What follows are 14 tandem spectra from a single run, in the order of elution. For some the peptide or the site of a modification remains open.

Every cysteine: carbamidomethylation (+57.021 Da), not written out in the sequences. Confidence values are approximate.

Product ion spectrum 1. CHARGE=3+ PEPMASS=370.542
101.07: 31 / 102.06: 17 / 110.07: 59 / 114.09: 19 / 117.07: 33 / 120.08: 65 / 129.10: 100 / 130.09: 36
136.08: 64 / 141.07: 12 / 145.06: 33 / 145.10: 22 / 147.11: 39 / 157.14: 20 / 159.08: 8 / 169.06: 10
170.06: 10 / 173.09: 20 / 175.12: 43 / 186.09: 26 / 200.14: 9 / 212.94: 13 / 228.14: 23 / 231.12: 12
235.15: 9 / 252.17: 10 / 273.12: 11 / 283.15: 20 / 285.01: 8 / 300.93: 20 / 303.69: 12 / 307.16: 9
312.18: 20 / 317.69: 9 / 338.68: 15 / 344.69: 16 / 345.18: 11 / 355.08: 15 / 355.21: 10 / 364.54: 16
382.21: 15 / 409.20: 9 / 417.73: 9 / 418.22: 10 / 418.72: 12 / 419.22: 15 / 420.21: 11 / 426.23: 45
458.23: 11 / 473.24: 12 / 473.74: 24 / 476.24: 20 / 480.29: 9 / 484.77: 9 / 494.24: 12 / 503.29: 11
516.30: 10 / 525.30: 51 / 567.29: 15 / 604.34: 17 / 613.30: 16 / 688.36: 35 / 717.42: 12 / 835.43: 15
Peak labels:
- y_1, 147.11
- y_4, 476.24
- y_5, 613.30
- y_5^2, 307.16
- y_8^2, 484.77
- b_5^2, 317.69
- b_6^2, 382.21
- b_7^2, 417.73
- y_1-H2O, 129.10
- y_1-NH3, 130.09
- y_4-H2O, 458.23
- b_2-H2O, 252.17
- b_4-NH3, 480.29
- b_8-H2O^2, 473.24
- b_8-NH3^2, 473.74
- a_1, 114.09
- precursor-H2O^3, 364.54
- internal-NIHE, 494.24
- imm E, 102.06
- imm H, 110.07
Candidates, best first:
1. (fo)-IKNIHEAEK: high
Modified residues: formylation on the N-terminus | Formula: C48H80N14O16 | Intensity explained: 34% | Taxon: Brochothrix thermosphacta | Precursor neutral mass: 1108.604 Da

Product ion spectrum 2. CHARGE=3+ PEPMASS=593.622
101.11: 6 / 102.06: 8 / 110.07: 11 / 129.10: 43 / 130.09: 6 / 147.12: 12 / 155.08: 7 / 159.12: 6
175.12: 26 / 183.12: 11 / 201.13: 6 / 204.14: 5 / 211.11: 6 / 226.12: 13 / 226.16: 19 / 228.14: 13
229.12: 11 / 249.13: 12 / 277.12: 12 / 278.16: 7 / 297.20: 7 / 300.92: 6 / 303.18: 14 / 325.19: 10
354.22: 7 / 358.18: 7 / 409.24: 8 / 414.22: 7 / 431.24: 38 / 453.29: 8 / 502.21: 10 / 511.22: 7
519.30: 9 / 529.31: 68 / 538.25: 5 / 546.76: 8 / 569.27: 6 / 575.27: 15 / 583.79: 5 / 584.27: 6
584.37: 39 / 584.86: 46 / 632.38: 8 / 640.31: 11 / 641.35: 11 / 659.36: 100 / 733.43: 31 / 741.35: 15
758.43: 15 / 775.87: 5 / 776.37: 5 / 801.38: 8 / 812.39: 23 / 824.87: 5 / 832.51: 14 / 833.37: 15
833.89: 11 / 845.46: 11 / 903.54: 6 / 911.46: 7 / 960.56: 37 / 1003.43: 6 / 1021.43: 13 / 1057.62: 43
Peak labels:
- y_1, 175.12
- y_2, 303.18
- y_3, 431.24
- y_5, 659.36
- y_6, 758.43
- y_7, 845.46
- y_13^2, 775.87
- y_14^2, 833.37
- b_2, 229.12
- b_9, 1021.43
- b_9^2, 511.22
- y_3-NH3, 414.22
- y_5-H2O, 641.35
- y_14-CH4SO^2, 801.38
- y_14-NH3^2, 824.87
- b_2-H2O, 211.11
- b_9-H2O, 1003.43
- b_9-H2O^2, 502.21
- a_2, 201.13
- imm K, 101.11
- imm E, 102.06
- y_13^2 iso1, 776.37
Candidates, best first:
1. LN(deam)AM(ox)KEDDSVEVQQR: moderate
Precursor neutral mass: 1777.844 Da

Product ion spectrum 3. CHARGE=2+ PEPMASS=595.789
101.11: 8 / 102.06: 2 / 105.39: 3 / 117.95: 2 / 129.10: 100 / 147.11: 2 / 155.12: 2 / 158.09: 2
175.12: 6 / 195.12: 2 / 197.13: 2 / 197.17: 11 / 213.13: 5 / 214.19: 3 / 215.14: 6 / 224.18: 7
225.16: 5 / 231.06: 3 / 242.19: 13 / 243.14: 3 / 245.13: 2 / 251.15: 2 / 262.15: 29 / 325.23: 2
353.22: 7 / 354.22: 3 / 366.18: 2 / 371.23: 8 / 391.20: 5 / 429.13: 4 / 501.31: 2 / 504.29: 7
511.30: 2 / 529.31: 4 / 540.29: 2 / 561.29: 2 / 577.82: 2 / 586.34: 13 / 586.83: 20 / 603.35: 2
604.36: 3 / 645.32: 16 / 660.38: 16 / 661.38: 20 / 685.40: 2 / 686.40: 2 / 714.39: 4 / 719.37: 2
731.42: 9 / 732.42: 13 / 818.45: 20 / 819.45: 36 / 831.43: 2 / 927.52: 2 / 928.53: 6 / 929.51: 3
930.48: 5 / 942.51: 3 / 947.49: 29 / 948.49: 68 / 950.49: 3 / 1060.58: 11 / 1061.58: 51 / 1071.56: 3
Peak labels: nothing assigned
Candidates, best first: no reliable match
Precursor neutral mass: 1189.563 Da

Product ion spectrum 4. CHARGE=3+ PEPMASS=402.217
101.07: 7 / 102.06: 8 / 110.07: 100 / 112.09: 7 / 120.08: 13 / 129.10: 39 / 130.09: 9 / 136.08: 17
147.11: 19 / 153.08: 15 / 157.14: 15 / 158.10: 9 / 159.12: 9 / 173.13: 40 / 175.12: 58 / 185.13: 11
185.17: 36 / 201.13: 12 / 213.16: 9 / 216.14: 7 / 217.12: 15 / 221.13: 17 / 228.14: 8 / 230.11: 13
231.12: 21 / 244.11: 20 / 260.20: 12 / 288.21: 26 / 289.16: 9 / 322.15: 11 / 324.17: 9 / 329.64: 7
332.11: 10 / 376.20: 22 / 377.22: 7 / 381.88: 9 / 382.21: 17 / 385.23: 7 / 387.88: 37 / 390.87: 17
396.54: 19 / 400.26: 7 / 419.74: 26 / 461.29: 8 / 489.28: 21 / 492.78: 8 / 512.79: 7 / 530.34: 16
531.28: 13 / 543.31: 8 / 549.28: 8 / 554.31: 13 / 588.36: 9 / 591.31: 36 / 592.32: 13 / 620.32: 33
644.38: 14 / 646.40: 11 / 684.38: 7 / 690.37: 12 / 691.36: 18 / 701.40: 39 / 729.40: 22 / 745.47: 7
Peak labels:
- y_1, 175.12
- y_2, 288.21
- y_4, 530.34
- y_5, 644.38
- y_6, 701.40
- y_7^2, 419.74
- y_9^2, 512.79
- y_1-NH3, 158.10
- y_6-NH3, 684.38
- b_6-NH3^2, 329.64
- a_1, 153.08
- precursor-NH3^3, 396.54
- internal-SVH, 324.17
- imm E, 102.06
- imm H, 110.07
- imm R-NH3, 112.09
Candidates, best first:
1. (carb)-HSVHGNELLR: moderate
Precursor neutral mass: 1203.629 Da

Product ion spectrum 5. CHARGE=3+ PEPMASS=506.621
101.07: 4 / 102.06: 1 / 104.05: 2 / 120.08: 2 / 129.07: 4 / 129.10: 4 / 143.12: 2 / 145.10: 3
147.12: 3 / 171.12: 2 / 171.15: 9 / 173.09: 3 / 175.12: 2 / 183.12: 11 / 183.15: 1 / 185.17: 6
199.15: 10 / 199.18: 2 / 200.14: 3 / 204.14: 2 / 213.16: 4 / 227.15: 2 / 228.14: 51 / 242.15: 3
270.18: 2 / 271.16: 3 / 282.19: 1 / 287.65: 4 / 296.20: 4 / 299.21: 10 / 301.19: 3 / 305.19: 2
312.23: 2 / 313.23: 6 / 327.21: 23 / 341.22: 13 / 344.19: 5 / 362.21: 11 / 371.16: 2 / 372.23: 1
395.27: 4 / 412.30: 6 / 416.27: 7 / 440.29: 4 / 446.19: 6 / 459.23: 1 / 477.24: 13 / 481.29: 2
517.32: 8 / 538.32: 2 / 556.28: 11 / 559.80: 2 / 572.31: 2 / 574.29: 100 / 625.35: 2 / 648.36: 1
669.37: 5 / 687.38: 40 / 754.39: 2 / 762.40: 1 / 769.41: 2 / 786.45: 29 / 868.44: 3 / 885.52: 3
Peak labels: nothing assigned
Candidates, best first: no reliable match
Precursor neutral mass: 1516.841 Da

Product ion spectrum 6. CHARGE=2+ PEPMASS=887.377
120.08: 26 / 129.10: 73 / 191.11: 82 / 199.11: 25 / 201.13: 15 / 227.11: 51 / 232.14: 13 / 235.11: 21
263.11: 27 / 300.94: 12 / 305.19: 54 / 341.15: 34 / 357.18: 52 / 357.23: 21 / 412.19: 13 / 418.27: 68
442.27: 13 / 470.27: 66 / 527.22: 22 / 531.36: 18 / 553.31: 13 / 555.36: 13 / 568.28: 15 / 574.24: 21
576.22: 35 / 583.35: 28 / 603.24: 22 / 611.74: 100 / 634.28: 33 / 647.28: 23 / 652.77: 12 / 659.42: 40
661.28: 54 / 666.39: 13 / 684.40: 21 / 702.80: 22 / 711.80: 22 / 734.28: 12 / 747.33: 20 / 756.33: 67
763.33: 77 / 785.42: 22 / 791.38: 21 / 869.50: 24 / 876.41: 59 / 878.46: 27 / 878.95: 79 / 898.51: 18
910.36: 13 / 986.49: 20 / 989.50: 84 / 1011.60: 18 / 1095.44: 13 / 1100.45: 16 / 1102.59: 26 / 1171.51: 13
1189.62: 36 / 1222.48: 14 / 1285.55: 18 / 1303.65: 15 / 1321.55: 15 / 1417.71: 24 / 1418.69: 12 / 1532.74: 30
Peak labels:
- y_2, 191.11
- y_10, 1100.45
- y_11, 1171.51
- y_12, 1285.55
- y_14^2, 756.33
- b_2, 263.11
- y_12-H2O^2, 634.28
- y_14-H2O^2, 747.33
- b_13-NH3^2, 734.28
- a_2, 235.11
- imm F, 120.08
Candidates, best first:
1. FDPENADNEEHDAVTA: high
Modified residues: none | Formula: C73H104N20O32 | Intensity explained: 17% | Taxon: Brochothrix thermosphacta | Precursor neutral mass: 1772.739 Da

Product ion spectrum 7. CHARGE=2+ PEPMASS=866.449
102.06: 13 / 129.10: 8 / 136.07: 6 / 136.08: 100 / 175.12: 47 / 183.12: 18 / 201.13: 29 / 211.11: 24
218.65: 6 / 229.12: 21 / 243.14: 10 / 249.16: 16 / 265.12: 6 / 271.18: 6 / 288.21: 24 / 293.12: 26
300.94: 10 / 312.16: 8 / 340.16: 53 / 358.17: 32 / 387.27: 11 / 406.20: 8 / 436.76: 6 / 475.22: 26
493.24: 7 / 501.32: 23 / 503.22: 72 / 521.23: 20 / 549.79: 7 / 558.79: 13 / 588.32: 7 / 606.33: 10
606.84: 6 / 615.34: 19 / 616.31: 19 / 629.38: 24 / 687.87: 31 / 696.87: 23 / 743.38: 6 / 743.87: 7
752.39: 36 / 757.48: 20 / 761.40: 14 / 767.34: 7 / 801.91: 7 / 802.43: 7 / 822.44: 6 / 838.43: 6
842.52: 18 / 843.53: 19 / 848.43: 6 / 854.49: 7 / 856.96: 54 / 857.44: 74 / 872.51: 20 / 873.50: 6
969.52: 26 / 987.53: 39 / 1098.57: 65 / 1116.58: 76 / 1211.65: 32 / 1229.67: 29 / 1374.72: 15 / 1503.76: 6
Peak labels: nothing assigned
Candidates, best first: unidentified
Precursor neutral mass: 1730.883 Da

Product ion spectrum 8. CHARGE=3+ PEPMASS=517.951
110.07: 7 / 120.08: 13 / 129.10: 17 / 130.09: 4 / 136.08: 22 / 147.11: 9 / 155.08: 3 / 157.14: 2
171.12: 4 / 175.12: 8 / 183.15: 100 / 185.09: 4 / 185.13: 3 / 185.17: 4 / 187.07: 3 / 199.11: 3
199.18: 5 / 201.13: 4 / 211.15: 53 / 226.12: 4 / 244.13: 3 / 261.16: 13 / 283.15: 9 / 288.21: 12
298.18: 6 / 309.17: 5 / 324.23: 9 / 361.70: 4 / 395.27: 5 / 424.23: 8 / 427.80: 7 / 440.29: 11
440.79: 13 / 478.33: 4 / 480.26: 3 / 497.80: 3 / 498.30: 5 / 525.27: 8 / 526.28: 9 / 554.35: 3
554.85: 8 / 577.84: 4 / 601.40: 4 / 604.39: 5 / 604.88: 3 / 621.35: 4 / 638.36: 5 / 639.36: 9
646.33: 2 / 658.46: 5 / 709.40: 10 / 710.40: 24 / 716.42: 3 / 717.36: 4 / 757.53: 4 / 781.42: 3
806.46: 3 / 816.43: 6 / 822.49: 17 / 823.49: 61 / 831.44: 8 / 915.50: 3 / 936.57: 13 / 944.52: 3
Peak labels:
- y_1, 147.11
- y_6, 716.42
- y_7, 831.44
- y_8, 944.52
- y_10^2, 577.84
- y_11^2, 621.35
- y_1-H2O, 129.10
- y_1-NH3, 130.09
- a_2, 283.15
- imm F, 120.08
- imm Y, 136.08
Candidates, best first:
1. YFSPLIN(deam)GQLDRK: moderate
Precursor neutral mass: 1550.831 Da

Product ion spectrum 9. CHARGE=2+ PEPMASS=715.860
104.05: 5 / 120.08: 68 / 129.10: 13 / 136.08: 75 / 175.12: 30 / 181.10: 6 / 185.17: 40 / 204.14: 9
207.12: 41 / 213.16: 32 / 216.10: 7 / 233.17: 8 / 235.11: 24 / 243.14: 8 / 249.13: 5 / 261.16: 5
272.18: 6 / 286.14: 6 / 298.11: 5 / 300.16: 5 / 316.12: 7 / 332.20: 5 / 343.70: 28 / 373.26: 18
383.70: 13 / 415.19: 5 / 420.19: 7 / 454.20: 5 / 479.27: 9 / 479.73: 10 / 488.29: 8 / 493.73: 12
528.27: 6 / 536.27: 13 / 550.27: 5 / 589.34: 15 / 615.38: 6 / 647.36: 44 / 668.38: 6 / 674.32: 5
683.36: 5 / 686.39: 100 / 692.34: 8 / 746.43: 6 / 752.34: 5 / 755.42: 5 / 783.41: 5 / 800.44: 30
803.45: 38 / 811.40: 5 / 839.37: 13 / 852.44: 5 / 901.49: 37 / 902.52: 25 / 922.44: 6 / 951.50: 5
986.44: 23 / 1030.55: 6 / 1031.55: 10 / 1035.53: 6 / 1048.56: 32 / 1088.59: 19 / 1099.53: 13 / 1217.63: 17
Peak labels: nothing assigned
Candidates, best first: unidentified
Precursor neutral mass: 1429.705 Da

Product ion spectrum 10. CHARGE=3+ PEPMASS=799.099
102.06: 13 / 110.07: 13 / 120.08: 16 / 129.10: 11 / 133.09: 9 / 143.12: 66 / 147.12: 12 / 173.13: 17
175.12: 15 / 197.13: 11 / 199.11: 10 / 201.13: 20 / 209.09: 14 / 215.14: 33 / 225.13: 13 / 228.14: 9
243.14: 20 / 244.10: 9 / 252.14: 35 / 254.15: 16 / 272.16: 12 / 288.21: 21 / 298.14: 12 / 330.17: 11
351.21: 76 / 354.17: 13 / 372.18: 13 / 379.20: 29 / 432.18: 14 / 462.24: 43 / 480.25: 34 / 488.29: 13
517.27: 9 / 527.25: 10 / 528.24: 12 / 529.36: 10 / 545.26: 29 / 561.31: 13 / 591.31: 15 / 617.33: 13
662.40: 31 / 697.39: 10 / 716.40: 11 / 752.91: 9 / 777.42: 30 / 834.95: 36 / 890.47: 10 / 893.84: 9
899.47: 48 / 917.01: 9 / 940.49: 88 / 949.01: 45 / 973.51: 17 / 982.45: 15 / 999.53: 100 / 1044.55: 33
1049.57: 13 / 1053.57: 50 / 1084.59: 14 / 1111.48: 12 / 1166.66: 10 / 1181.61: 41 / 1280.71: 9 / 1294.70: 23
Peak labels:
- y_1, 175.12
- y_2, 288.21
- y_4, 488.29
- y_5, 617.33
- y_6, 716.40
- y_8, 973.51
- y_9, 1044.55
- y_10, 1181.61
- y_10^2, 591.31
- y_11, 1294.70
- y_12^2, 697.39
- y_14^2, 834.95
- y_15^2, 899.47
- y_16^2, 949.01
- y_17^2, 999.53
- y_19^2, 1084.59
- b_3, 298.14
- y_13-NH3^2, 752.91
- y_15-H2O^2, 890.47
- y_16-NH3^2, 940.49
- b_2-H2O, 209.09
- b_4-H2O, 379.20
- b_5-H2O, 480.25
- a_1, 102.06
- a_2, 199.11
- internal-VT-CO, 173.13
- internal-VT, 201.13
- internal-EL-CO, 215.14
- internal-EL-H2O, 225.13
- internal-QV, 228.14
- internal-EL, 243.14
- internal-AVT-H2O, 254.15
- internal-AVT, 272.16
- internal-TVE, 330.17
- imm H, 110.07
- imm F, 120.08
Candidates, best first:
1. EPAVTVEFQVLHAQEVEAELR picked at isotope +1: very high
Modified residues: none | Formula: C106H168N28O35 | Intensity explained: 59% | Taxon: Brochothrix thermosphacta | Precursor neutral mass: 2394.275 Da (M+1 peak)

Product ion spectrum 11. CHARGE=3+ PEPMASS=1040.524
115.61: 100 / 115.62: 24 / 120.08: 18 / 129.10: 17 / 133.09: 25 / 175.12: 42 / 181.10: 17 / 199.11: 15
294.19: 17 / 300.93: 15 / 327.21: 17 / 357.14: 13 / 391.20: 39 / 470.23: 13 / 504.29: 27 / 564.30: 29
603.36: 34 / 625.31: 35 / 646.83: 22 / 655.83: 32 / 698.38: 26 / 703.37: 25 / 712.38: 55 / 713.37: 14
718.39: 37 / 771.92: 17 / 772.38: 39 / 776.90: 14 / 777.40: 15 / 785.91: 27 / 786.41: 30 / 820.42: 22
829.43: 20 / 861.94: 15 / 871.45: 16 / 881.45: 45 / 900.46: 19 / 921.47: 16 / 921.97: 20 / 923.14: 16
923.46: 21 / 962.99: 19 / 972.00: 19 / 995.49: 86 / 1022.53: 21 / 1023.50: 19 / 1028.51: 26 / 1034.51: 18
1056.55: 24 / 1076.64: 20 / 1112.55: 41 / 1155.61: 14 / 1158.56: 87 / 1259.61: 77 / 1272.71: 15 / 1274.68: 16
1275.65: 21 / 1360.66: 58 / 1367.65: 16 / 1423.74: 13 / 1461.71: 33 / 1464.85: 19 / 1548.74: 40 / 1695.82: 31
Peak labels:
- y_1, 175.12
- y_3, 391.20
- y_4, 504.29
- y_5, 603.36
- y_6, 718.39
- y_7, 881.45
- y_8, 995.49
- y_9, 1158.56
- y_10, 1259.61
- y_11, 1360.66
- y_12, 1461.71
- y_13, 1548.74
- y_14, 1695.82
- b_6, 625.31
- b_7, 772.38
- b_8, 900.46
- b_10, 1112.55
- b_12^2, 655.83
- b_13, 1423.74
- b_13^2, 712.38
- b_14^2, 785.91
- b_15^2, 829.43
- b_4-H2O, 357.14
- b_5-H2O, 470.23
- b_12-H2O^2, 646.83
- b_13-H2O^2, 703.37
- b_14-H2O^2, 776.90
- b_14-NH3^2, 777.40
- b_15-H2O^2, 820.42
- b_17-H2O^2, 921.47
- b_17-NH3^2, 921.97
- b_18-H2O^2, 972.00
- precursor-NH3^3, 1034.51
- internal-PT-H2O, 181.10
- internal-PT, 199.11
- imm F, 120.08
- b_14^2 iso1, 786.41
Candidates, best first:
1. N(deam)GTTLHFKPDPTIFSTTTYNYDVLSER picked at isotope +1: high
Modified residues: deamidation on N1 | Formula: C140H208N34O47 | Intensity explained: 67% | Taxon: Brochothrix thermosphacta | Precursor neutral mass: 3118.550 Da (M+1 peak)

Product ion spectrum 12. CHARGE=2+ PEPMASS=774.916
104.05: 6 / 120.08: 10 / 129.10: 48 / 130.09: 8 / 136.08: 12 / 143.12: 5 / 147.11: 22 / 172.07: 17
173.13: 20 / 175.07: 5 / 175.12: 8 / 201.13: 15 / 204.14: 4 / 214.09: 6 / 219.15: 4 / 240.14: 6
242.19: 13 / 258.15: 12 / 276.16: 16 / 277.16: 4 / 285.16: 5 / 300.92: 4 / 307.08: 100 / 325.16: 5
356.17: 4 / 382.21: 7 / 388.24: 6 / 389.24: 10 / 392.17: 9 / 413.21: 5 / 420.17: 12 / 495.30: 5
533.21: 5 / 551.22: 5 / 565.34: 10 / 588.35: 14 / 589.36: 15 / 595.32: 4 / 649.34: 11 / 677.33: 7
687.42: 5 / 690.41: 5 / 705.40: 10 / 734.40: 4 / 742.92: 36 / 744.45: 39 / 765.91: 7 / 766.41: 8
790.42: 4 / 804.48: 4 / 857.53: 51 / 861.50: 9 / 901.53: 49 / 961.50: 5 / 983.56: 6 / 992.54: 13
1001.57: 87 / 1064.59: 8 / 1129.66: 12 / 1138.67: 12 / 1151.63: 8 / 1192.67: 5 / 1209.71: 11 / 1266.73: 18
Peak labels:
- y_1, 147.11
- y_2, 276.16
- y_3, 389.24
- y_5, 589.36
- y_9, 1001.57
- y_10, 1129.66
- y_10^2, 565.34
- b_2, 307.08
- b_3, 420.17
- y_1-H2O, 129.10
- y_1-NH3, 130.09
- y_2-H2O, 258.15
- y_9-H2O, 983.56
- b_3-CH4SO, 356.17
- a_3, 392.17
- precursor-CH4SO^2, 742.92
- precursor-H2O^2, 765.91
- internal-PSID, 413.21
- imm M, 104.05
- precursor-H2O^2 iso1, 766.41
Candidates, best first:
1. (fo)-MM(ox)IKPSIDSLLEK: low
2. (fo)-M(ox)MIKPSIDSLLEK: very low
Taxon: Brochothrix thermosphacta | Precursor neutral mass: 1547.817 Da

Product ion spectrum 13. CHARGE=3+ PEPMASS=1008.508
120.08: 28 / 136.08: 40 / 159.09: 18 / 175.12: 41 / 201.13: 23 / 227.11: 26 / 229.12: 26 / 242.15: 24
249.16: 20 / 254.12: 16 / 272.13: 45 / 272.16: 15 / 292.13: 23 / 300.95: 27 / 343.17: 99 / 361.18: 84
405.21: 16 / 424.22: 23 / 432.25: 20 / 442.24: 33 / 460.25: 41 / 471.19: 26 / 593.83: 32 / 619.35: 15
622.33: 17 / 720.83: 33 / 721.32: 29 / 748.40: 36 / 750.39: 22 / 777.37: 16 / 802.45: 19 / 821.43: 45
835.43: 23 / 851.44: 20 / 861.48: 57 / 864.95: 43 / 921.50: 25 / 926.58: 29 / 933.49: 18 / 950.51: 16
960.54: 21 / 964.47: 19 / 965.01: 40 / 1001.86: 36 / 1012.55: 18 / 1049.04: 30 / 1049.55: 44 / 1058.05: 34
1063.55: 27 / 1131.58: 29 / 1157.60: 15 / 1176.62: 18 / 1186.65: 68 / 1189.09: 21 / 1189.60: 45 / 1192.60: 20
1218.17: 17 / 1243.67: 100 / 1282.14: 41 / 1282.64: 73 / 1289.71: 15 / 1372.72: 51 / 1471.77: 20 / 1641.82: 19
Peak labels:
- y_1, 175.12
- y_6, 750.39
- y_7, 851.44
- y_8, 950.51
- y_14, 1641.82
- y_14^2, 821.43
- y_15^2, 864.95
- y_16^2, 921.50
- y_17^2, 965.01
- y_18^2, 1058.05
- y_19^2, 1131.58
- y_20^2, 1189.09
- y_21^2, 1282.14
- b_4, 361.18
- b_5, 460.25
- y_8-NH3, 933.49
- y_18-H2O^2, 1049.04
- y_18-NH3^2, 1049.55
- b_3-H2O, 272.13
- b_4-H2O, 343.17
- b_5-H2O, 442.24
- a_5, 432.25
- internal-TAV, 272.16
- imm F, 120.08
- imm W, 159.09
- y_20^2 iso1, 1189.60
- y_21^2 iso1, 1282.64
Candidates, best first:
1. STTAVWDFWSLSPESLHQVTILM(ox)SDR picked at isotope +1: high
Modified residues: oxidation on M23 | Formula: C135H204N34O43S | Intensity explained: 49% | Precursor neutral mass: 3022.502 Da (M+1 peak)

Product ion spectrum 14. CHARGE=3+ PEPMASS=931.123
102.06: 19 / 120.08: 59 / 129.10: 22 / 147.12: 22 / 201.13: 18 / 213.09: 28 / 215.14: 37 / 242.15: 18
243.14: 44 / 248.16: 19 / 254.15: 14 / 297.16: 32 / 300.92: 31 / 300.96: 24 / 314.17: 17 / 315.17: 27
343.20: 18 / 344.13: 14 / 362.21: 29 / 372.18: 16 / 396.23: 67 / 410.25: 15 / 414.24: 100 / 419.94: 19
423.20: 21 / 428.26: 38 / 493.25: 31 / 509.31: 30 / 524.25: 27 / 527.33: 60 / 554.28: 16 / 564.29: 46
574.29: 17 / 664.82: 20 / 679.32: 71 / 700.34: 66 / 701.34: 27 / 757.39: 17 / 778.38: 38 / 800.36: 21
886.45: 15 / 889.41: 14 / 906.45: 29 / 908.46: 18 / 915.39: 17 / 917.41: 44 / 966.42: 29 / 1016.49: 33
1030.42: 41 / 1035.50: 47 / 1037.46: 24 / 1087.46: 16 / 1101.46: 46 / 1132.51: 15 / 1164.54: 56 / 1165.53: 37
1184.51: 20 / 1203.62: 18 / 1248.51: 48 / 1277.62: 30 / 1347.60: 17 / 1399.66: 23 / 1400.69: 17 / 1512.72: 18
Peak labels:
- y_1, 147.12
- y_3, 423.20
- y_4, 524.25
- y_6, 800.36
- y_7, 915.39
- y_8, 1030.42
- y_9, 1101.46
- y_11, 1347.60
- y_19^2, 1132.51
- b_3, 242.15
- b_4, 343.20
- b_5, 414.24
- b_6, 527.33
- y_1-H2O, 129.10
- y_8-CH4SO, 966.42
- y_9-CH4SO, 1037.46
- b_5-H2O, 396.23
- b_6-H2O, 509.31
- internal-PDM, 344.13
- internal-PDMPL, 554.28
- imm E, 102.06
- imm F, 120.08
Candidates, best first:
1. AAVTAIPDMPLSFEVFADDFETM(ox)EK picked at isotope +1: high
Modified residues: oxidation on M23 | Formula: C125H188N26O42S2 | Intensity explained: 36% | Precursor neutral mass: 2790.347 Da (M+1 peak)

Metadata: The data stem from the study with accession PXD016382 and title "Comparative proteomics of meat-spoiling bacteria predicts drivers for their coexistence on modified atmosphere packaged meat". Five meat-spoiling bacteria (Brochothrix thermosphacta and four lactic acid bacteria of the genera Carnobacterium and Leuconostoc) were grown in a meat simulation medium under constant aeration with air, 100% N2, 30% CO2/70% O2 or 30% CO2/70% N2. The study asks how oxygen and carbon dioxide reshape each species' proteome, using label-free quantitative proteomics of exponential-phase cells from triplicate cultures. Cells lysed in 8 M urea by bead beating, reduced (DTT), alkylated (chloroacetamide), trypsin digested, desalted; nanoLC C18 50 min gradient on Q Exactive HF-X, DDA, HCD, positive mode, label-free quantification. Experimental condition: material: bacterial cells; medium: meat simulation medium; time: exponential growth phase. enzyme=trypsin. Instrument = Q Exactive HF-X; fragmentation = HCD.